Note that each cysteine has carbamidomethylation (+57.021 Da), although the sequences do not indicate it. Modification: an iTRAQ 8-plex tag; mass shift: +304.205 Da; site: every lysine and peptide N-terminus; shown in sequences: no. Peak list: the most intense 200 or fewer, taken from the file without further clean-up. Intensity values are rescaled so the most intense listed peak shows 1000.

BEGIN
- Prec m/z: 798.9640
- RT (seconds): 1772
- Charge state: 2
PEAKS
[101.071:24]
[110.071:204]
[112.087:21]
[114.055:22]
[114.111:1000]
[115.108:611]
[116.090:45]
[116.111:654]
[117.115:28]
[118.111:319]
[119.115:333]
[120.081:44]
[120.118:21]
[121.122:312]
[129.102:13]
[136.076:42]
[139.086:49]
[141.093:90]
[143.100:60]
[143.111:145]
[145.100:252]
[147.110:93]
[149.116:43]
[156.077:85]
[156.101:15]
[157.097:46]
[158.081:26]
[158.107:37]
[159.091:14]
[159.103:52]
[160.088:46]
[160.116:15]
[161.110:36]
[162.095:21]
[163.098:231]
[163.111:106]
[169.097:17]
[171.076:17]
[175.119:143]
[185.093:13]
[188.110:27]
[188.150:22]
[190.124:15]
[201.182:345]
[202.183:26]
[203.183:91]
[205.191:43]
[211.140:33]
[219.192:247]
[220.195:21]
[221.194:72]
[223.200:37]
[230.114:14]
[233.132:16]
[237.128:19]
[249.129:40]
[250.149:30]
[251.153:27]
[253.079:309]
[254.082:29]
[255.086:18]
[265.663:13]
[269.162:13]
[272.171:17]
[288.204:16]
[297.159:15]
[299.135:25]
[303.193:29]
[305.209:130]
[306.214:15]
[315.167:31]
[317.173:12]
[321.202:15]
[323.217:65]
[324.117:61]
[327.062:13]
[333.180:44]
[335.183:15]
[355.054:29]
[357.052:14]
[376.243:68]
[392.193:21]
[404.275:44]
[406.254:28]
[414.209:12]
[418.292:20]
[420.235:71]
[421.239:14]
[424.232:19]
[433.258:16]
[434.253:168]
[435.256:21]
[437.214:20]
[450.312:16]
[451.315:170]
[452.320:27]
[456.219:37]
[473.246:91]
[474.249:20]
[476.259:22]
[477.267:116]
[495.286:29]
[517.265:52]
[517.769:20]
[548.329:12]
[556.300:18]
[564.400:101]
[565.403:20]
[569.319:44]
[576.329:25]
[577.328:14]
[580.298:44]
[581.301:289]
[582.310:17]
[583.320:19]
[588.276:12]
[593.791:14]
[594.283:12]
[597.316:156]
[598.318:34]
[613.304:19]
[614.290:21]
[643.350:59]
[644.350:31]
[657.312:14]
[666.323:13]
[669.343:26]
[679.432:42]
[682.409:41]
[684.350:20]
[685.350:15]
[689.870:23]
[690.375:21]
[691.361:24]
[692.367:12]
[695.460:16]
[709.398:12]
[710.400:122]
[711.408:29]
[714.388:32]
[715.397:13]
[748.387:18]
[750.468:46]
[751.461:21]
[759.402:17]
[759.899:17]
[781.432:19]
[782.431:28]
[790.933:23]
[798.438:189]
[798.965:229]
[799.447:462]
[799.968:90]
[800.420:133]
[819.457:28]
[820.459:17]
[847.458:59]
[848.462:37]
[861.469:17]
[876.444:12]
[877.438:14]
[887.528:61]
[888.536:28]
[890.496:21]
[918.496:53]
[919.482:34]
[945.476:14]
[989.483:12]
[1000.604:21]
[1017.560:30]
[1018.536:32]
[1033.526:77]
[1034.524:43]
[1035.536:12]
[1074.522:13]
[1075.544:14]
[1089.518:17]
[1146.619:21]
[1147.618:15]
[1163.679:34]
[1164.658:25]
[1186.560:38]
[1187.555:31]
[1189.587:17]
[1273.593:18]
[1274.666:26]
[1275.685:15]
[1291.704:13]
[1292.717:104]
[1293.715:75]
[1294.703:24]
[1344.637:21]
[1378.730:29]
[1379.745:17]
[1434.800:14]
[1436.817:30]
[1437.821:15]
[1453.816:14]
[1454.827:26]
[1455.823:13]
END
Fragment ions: 114.111 -> reporter; 116.111 -> reporter; 115.108 -> reporter; 119.115 -> reporter; 118.111 -> reporter; 121.122 -> reporter; 798.965 -> precursor++; 110.071 -> imm(H); 451.315 -> y1; 434.253 -> b1; 597.316 -> b2; 305.209 -> whole tag; 710.400 -> b3; 564.400 -> y2; 1033.526 -> b6; 887.528 -> y5; 847.458 -> b4; 918.496 -> b5; 517.265 -> b6++; 750.468 -> y4; 569.319 -> a2; 1034.524 -> b6 M+1; 679.432 -> y3; 136.076 -> imm(Y); 682.409 -> a3; 848.462 -> b4 M+1; 1163.679 -> y7; 598.318 -> b2 M+1; 711.408 -> b3 M+1; 888.536 -> y5 M+1; 406.254 -> a1; 117.115 -> reporter; 452.320 -> y1 M+1; 1000.604 -> y6; 435.256 -> b1 M+1; 1146.619 -> b7; 890.496 -> a5; 120.118 -> reporter; 565.403 -> y2 M+1; 517.769 -> b6++ M+1; 437.214 -> IHAD internal; 424.232 -> b4++; 1147.618 -> b7 M+1; 306.214 -> whole tag M+1; 1035.536 -> b6 M+2; 414.209 -> YIH internal
Sequences that fit:
1. EYIHADIK - 99%
PTMs: only the fixed ones | Formula: C59[13C]14H117N17[15N]2O20 | Matched intensity: 44% | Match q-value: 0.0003 | Species: Penaeus vannamei | Precursor neutral mass: 1595.913 Da

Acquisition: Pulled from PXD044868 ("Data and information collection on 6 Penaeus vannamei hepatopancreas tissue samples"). The sample analysed here came from Penaeus vannamei. Conditions of this sample: material: hepatopancreas; treatment: white spot syndrome virus infection; time: 12 h post infection. Digestion was done with trypsin. MS/MS acquired on Q Exactive HF.